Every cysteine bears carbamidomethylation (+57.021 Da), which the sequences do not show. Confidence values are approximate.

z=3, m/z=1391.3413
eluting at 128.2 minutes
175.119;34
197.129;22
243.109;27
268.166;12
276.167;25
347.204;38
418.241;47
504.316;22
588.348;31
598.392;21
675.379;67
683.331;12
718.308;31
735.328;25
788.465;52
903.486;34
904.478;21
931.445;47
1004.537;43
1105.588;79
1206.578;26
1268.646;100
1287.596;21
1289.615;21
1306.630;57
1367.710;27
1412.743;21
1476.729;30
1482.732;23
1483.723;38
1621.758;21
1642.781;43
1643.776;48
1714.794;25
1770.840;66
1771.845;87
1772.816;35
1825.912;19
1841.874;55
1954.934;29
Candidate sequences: no confident match
Neutral mass: 4171.002 Da

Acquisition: The digesting enzyme was trypsin. Mass spectrometer used: Q Exactive.